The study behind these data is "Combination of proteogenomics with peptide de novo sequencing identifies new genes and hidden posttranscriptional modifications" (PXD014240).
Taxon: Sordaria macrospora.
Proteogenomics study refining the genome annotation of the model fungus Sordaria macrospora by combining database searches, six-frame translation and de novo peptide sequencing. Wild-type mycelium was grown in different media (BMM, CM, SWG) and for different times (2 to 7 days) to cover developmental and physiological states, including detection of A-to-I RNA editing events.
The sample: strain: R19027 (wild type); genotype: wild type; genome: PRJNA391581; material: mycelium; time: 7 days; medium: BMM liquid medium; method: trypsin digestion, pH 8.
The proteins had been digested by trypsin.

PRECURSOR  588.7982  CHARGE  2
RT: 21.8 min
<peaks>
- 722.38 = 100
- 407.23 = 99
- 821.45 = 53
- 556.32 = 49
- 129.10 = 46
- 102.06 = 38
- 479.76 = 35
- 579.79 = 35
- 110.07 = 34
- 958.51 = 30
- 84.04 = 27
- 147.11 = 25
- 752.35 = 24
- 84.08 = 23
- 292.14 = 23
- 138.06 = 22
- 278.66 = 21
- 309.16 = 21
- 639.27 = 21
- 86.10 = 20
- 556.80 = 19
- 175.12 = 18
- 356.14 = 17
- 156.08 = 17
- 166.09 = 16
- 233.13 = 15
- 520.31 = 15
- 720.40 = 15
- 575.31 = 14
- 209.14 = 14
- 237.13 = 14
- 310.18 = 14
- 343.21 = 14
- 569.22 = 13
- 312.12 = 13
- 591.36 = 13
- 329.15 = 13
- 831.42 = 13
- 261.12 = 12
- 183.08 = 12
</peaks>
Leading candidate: AM[Oxidation]HVFSEALR
ID confidence: 0.99
Modified residues: oxidation on M2 | Calculated mass: 1175.5757 Da | Precursor error: +5.2 ppm | Intensity explained: 45% | Backbone bonds with an ion: 5 of 9 | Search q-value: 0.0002 | Organism: Sordaria macrospora | Precursor neutral mass: 1175.582 Da | Stretches of unproven order: A1-M2, S6-L9
Matched peaks: 722.38 [y6]; 821.45 [y7]; 102.06 [imm(E)]; 479.76 [y8^2]; 579.79 [p-18^2]; 110.07 [imm(H)]; 958.51 [y8]; 84.04 [imm(E-18)]; 292.14 [b3-64]; 86.10 [imm(L/I)]; 556.80 [p-64^2]; 175.12 [y1]; 356.14 [b3]; 575.31 [y5]